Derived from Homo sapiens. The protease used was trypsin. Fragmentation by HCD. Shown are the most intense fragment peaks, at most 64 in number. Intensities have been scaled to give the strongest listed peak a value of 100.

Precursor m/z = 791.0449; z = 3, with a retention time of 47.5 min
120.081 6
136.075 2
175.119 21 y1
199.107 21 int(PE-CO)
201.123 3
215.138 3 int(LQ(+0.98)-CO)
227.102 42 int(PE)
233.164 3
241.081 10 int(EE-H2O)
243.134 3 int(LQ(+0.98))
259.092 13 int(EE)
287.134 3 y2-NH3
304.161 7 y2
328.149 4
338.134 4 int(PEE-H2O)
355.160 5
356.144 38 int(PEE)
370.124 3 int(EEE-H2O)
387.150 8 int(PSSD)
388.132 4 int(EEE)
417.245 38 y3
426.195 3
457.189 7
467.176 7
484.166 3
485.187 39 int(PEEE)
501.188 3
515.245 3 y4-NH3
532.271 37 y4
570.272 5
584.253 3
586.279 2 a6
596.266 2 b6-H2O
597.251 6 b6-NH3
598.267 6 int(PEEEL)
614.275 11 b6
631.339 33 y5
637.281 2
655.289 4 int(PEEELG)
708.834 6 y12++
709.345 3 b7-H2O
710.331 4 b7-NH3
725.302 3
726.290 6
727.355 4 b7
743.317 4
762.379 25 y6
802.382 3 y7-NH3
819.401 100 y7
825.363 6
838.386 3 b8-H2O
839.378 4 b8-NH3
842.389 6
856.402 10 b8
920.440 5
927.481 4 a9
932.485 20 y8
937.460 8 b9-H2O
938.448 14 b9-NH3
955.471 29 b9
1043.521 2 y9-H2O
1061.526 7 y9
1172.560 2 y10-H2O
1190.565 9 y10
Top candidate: LPSSDNLQ(+0.98)VPEEELGMVDLER
Assignment confidence: 99%
Runners-up: none
Calculated mass: 2370.1261 Da; Share of listed intensity explained: 88%; Bonds covered: 14 of 20; Protein: Muscarinic acetylcholine receptor M3 (CHRM3, P20309); Position in protein: 383-403; Protein's organism: Homo sapiens; Observed mass: 2370.113 Da; Order not fixed by the main ion series: L1-N6, P10-E11